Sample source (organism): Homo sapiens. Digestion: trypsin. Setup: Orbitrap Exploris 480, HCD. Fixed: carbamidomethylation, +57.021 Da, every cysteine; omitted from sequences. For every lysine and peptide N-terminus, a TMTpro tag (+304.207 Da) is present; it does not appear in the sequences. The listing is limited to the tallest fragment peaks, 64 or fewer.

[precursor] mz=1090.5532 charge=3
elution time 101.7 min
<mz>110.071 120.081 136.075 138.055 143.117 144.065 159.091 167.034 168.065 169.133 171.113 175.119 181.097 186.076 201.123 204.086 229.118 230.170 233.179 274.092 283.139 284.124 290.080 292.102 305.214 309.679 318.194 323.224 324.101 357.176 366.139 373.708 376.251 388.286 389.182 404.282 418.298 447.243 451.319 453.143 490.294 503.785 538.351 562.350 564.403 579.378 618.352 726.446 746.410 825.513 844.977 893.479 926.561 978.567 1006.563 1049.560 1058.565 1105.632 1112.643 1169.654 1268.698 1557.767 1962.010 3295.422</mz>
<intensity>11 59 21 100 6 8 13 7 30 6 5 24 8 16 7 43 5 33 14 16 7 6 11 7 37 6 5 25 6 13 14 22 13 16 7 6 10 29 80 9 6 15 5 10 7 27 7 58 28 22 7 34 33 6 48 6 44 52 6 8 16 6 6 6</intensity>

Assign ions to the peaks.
{"y1": 451.32, "y2": 579.38, "y3": 726.45, "y4": 825.51, "y5": 926.56, "y6": 1112.64, "y7": 1169.65, "b1": 376.25, "b2": 490.29, "b3": 618.35, "b4": 746.41, "b5": 893.48, "b6": 1006.56, "b7": 1105.63, "b8": 1268.70, "b10": 1557.77, "y2-NH3": 562.35, "a6": 978.57, "int TV": 201.12, "int ID": 229.12, "int CE": 290.08, "int YC": 324.10, "int YCE": 453.14, "imm(F)": 120.08, "imm(Y)": 136.08, "imm(W)": 159.09, "cleaved tag": 305.21}

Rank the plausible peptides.
1. ANQQFLVYCEIDGSGNGWTVFQK, high

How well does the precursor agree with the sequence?
We calculate m/z 1090.5564, so the error is -2.9 ppm.